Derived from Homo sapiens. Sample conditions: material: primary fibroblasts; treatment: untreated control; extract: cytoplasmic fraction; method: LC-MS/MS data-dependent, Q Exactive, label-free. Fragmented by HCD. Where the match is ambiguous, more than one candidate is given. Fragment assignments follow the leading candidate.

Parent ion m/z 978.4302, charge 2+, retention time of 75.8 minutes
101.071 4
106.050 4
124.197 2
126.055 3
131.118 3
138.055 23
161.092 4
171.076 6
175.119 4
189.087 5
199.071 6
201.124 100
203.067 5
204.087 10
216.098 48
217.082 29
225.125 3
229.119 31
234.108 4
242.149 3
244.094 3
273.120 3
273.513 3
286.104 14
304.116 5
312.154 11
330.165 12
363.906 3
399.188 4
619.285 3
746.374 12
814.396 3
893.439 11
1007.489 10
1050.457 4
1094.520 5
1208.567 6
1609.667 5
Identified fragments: imm(Q) = 101.071, y1 = 106.050, int. TS-CO = 161.092, int. TS-H2O = 171.076, int. TS = 189.087, a2 = 201.124, int. SD = 203.067, y2-H2O = 216.098, y2-NH3 = 217.082, b2 = 229.119, y2 = 234.108, int. IQ = 242.149, int. EN = 244.094, int. TSD-H2O = 286.104, int. TSD = 304.116, b3-H2O = 312.154, b3 = 330.165, b4-H2O = 399.188, y6 = 746.374, y7 = 893.439, y8 = 1007.489, y9 = 1094.520, y10 = 1208.567, b14 = 1609.667
Peptide call: DITSDSENSNFRNEIQS, 0.99
Molecular formula: C78H122N24O35; Monoisotopic mass: 1954.8504 Da; Bonds covered: 10 of 16; Organism: Homo sapiens; Order not fixed by the main ion series: D1-I2, S4-E7, R12-E14